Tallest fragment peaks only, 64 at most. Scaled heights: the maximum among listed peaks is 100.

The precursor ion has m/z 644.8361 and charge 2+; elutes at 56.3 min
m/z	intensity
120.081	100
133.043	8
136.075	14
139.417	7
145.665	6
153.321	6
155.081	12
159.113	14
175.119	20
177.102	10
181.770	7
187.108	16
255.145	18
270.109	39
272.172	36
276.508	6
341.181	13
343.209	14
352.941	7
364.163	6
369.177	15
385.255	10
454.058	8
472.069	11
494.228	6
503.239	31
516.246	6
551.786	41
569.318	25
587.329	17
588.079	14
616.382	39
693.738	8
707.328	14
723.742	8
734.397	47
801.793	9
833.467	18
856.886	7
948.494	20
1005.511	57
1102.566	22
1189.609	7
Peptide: VSPGDVFW(+15.99)IPR (90%)
Molecular formula: C61H89N15O16
Monoisotopic mass: 1287.6612 Da
Mass error: -2.7 ppm
Explained intensity: 69%
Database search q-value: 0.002
Fragment assignments: 175.119 (y1 +R), 272.172 (y2 +P), 385.255 (y3 +I), 587.329 (y4 +W(+15.99)), 734.397 (y5 +F), 833.467 (y6 +V), 948.494 (y7 +D), 1005.511 (y8 +G), 1102.566 (y9 +P), 551.786 (y9^2), 1189.609 (y10 +S), 187.108 (b2 +VS), 341.181 (b4 +PG), 255.145 (y2-NH3), 569.318 (y4-H2O), 159.113 (a2), 155.081 (PG internal), 270.109 (PGD internal), 369.177 (PGDV internal), 516.246 (PGDVF internal), 120.081 (imm F)

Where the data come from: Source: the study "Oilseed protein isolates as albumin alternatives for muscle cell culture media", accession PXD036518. Conditions of this sample: organism: Brassica napus; material: rapeseed protein isolate; extract: alkaline extraction, acid precipitation, soluble at pH 7.2, ultrafiltration 3 kDa. Proteins were cut into peptides with trypsin. These are HCD spectra acquired on Orbitrap Exploris 480.